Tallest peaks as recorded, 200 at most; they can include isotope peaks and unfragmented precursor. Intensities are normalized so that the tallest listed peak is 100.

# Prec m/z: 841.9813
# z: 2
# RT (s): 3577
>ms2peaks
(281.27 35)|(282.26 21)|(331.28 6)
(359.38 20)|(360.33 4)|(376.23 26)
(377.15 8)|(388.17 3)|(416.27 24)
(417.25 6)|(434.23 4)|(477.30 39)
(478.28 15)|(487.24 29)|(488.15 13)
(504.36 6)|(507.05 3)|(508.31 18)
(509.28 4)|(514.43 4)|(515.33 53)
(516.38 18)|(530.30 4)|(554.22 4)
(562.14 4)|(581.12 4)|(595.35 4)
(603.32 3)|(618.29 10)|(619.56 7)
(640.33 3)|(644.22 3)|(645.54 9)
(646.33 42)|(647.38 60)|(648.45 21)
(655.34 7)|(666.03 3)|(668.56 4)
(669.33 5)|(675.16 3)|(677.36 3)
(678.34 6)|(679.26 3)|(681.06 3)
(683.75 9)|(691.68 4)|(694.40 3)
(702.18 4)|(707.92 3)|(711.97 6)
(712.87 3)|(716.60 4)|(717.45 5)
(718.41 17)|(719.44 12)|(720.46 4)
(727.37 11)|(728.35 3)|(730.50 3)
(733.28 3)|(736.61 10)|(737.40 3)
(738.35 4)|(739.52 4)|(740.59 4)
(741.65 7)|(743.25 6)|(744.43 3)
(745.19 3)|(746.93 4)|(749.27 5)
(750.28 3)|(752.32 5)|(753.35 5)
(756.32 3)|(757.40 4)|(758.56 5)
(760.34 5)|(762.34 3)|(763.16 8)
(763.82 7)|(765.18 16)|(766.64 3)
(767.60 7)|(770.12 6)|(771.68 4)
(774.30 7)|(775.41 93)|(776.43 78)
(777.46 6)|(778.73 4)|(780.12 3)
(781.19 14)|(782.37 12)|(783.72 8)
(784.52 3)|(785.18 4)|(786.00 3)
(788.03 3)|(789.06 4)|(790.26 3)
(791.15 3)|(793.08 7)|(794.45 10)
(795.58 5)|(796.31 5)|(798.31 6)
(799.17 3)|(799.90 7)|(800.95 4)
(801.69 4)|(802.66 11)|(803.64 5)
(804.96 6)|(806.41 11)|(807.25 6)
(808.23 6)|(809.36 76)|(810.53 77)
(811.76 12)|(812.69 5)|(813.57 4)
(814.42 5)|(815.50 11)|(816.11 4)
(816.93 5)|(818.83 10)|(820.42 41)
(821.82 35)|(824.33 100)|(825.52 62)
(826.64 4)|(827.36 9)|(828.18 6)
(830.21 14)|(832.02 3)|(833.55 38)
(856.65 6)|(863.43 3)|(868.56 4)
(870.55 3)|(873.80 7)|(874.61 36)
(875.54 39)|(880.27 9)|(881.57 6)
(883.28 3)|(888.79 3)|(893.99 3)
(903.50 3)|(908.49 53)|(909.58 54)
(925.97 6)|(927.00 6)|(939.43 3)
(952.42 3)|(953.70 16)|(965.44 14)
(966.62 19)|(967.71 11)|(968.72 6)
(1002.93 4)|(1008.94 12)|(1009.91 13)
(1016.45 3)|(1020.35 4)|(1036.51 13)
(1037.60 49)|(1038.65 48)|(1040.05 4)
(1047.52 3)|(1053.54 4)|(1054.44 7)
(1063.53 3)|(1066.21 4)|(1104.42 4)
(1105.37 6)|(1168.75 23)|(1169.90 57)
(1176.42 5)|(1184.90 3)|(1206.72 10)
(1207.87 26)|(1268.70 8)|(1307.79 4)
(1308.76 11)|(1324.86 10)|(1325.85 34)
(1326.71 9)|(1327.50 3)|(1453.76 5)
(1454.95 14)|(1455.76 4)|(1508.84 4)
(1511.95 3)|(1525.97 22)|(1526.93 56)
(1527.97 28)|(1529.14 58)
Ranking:
- [TMT6plex]-EGVMYVGAK[Acetyl]TK[TMT6plex] - 0.99
Mods: a TMT 6/10/11-plex tag on the N-terminus, acetylation on K9 and a TMT 6/10/11-plex tag on K11
Elemental formula: C70[13C]8H129N15[15N]2O21S
Monoisotopic mass: 1681.9479 Da
Precursor error: +0.1 ppm
Share of listed intensity explained: 29%
Bonds covered: 10 of 10
From protein: Gamma-synuclein (SNCG, O76070)
Species: Homo sapiens
Observed mass: 1681.948 Da
Interpreted peaks:
331.28: a1
376.23: y1
377.15: y1 isotope
416.27: b2
417.25: b2 isotope
477.30: y2
478.28: y2 isotope
487.24: a3
515.33: b3
516.38: b3 isotope
618.29: a4
646.33: b4
647.38: y3
648.45: y3 isotope
718.41: y4
775.41: y5
809.36: b5
874.61: y6
908.49: b6
965.44: b7
1036.51: b8
1037.60: y7
1168.75: y8
1206.72: b9
1324.86: y10

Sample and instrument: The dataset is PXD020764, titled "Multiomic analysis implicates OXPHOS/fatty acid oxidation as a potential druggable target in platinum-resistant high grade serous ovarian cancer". The sample under study is from Homo sapiens. Recorded for this sample: material: cells; health: high grade serous ovarian cancer; extract: acetyl-lysine peptide enrichment (acetylome); multiplexed conditions: cell line pairs (platinum-sensitive and resistant), carboplatin 8 h, 24 h or vehicle, plus bridge channel. Proteins were digested with trypsin. Instrument used: Orbitrap Fusion. Fragmentation used: CID. Fragment m/z values are accurate only to about 0.5.